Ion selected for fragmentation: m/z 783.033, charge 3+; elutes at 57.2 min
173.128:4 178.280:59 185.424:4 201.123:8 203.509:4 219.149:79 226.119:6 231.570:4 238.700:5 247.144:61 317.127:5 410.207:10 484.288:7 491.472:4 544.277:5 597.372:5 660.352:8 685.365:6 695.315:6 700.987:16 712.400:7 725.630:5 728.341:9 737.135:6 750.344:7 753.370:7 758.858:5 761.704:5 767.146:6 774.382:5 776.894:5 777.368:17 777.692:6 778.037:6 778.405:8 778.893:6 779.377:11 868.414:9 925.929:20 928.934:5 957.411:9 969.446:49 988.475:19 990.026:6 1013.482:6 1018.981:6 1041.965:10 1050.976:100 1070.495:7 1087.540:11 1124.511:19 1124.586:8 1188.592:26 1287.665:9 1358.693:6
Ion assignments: internal VT-28 (173.13), internal VT (201.12), a2 (219.15), b2 (247.14), b3 (410.21), y4 (484.29), y9(2+) (544.28), y5 (597.37), y18(3+) (700.99), y6 (712.40), y13(2+) (753.37), precursor-64(3+) (761.70), y15(2+) (868.41), y16(2+) (925.93), y17(2+) (969.45), y8 (988.48), y18-64(2+) (1018.98), y18-18(2+) (1041.97), y18(2+) (1050.98), y9 (1087.54), y19(2+) (1124.51), y10 (1188.59), y11 (1287.67), y12 (1358.69)
Putative peptide: VFYSDTEM(+15.99)AVTVM(+15.99)EDLSHLK [confident, 99%]
Share of listed intensity explained: 66%; Backbone bonds with an ion: 14 of 19; From protein: Methylthioribose kinase (mtnK, O31663); Species: Bacillus subtilis; Neutral mass: 2346.077 Da; Order not shown by the fragments: T6-E7, M13-E14, S17-K20

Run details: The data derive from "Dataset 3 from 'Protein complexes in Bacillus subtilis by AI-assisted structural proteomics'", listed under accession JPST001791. The sample originates from Bacillus subtilis subsp. subtilis str. 168. Cells crosslinked in suspension with DSSO, lysed; soluble proteome fractionated by protein SEC into pools; tryptic digestion; crosslinked peptides enriched by SCX and separated by peptide SEC; Orbitrap Fusion Lumos or Q Exactive HF LC-MS/MS. Conditions of this sample: strain: 168; material: cells, soluble proteome; treatment: in-cell crosslinking with DSSO; extract: crosslinked peptides enriched by cation exchange and size exclusion chromatography. Digest: trypsin. The instrument in this experiment was Orbitrap Fusion Lumos.